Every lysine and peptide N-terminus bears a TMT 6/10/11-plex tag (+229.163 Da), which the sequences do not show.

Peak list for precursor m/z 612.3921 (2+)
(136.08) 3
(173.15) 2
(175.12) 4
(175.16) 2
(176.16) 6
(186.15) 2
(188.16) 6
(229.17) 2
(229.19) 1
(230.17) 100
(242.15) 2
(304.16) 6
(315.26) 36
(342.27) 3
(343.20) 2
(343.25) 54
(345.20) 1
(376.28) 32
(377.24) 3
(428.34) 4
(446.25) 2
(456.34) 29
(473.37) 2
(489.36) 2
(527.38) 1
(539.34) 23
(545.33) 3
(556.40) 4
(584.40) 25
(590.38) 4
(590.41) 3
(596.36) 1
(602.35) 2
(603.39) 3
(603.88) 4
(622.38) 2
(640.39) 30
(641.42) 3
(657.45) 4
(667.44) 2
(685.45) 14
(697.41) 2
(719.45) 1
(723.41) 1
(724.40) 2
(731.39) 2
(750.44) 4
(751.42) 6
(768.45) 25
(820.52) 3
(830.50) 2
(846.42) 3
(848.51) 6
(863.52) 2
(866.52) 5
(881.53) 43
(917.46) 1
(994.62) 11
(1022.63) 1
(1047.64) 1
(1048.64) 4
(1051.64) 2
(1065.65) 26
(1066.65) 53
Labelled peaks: y1 at 376.28, y2 at 539.34, y3 at 640.39, y4 at 697.41, y5 at 768.45, y6 at 881.53, b1 at 343.25, b2 at 456.34, b3 at 527.38, b4 at 584.40, b5 at 685.45, b6 at 848.51, y3-18 at 622.38, y5-18 at 750.44, y5-17 at 751.42, y6-18 at 863.52, b5-18 at 667.44, b6-18 at 830.50, a1 at 315.26, a2 at 428.34, a4 at 556.40, a5 at 657.45, a6 at 820.52, p-18^2 at 603.39, p-17^2 at 603.88, internal-IAG at 242.15, internal-IAGT at 343.20, Y immonium at 136.08, tag ion at 230.17
Candidate: LIAGTYK
Match confidence: firm
Modified residues: only the fixed ones
Molecular formula: C52[13C]8H100N10[15N]2O14
Backbone bonds with an ion: 6 of 6
From protein: Sosondowah, isoform G (sowah, B7Z0B0)
Observed mass: 1222.770 Da
Order taken from the database: none

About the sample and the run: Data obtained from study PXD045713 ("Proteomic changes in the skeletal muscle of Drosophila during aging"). Organism: Drosophila melanogaster. Recorded for this sample: run type: fraction series; strain: w1118; material: thorax (skeletal muscle), male; mixed conditions: age 1 week and 8 weeks; fraction: 13. Cleaved with trypsin. The instrument was Orbitrap Fusion, and the fragmentation method was HCD.